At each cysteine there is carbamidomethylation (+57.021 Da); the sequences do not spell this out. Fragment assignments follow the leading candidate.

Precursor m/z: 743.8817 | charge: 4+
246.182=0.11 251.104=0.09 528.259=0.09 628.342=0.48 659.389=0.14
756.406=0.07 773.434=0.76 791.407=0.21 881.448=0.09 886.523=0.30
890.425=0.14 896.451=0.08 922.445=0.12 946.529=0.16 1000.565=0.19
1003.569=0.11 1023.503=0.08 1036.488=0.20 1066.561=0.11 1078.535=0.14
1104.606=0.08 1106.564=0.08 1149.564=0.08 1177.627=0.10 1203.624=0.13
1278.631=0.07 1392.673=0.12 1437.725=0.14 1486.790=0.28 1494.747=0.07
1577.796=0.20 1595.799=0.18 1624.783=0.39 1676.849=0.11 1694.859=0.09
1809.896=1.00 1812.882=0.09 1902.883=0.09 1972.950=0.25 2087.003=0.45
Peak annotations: {"y2 +VK": 246.182, "y5 +NWL": 659.389, "y6 +N": 773.434, "y7 +I": 886.523, "y8 +N": 1000.565, "y10 +DY": 1278.631, "b10": 1066.561, "b11 +H": 1203.624, "b13 +YA": 1437.725, "b14 +G": 1494.747, "b15 +T": 1595.799, "b16 +V": 1694.859, "b17 +D": 1809.896, "b18 +Y": 1972.950, "b19 +N": 2087.003, "y6-NH3": 756.406, "b15-H2O": 1577.796, "b16-H2O": 1676.849, "b17-H2O^2": 896.451, "internal INNW": 528.259}
Proposed peptides:
1. GKPEAHFSLVHYAGTVDYNINNWLVK, good, 90%
Modified residues: none
Chemical formula: C138H202N36O38
Theoretical neutral mass: 2971.4981 Da
Bonds covered: 12 of 25
Measured neutral mass: 2971.498 Da
Order not fixed by the main ion series: G1-V10, Y12-A13, N22-L24, V25-K26

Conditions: The sample material stems from Danio rerio. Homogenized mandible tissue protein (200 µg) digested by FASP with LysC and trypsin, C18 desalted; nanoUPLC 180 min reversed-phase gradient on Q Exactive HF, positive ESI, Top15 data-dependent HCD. Sample details: material: regenerating mandible tissue. Digestion enzyme: trypsin. Measurements were performed with Q Exactive HF as the instrument. Where isotope peaks gave a fragment's charge, it was converted to its singly charged m/z.